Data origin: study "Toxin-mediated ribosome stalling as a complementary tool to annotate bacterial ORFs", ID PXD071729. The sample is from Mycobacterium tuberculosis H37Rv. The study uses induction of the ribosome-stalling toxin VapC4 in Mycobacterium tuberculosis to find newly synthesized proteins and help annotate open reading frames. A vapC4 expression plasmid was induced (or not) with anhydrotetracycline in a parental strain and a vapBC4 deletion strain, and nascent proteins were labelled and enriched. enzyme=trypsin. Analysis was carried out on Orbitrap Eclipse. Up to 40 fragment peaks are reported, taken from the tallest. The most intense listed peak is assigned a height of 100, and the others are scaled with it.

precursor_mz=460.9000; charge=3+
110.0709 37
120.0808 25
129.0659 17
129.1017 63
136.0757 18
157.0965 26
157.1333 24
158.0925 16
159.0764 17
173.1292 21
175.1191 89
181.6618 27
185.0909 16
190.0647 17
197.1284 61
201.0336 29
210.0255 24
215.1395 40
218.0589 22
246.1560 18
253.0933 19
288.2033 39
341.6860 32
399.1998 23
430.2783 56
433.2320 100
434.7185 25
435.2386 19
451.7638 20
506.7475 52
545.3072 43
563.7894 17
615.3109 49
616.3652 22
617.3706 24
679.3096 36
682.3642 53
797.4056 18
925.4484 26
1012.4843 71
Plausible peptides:
1. PSALSGADHDALAR - 99%
PTMs: none | Share of listed intensity explained: 47% | Backbone bonds with an ion: 10 of 13 | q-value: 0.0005 | From protein: Protein Rv2250A (Rv2250A, L0TBY6) | Species: Mycobacterium tuberculosis | Neutral mass: 1379.678 Da
Fragment assignments: 110.0709 imm H, 129.0659 int GA, 157.0965 a_2, 158.0925 y_1-NH3, 159.0764 int SA, 175.1191 y_1, 185.0909 b_2, 246.1560 y_2, 253.0933 int DH, 341.6860 y_6^2, 399.1998 y_7^2, 430.2783 y_4, 434.7185 y_8^2, 506.7475 y_10^2, 545.3072 y_5, 682.3642 y_6, 925.4484 y_9, 1012.4843 y_10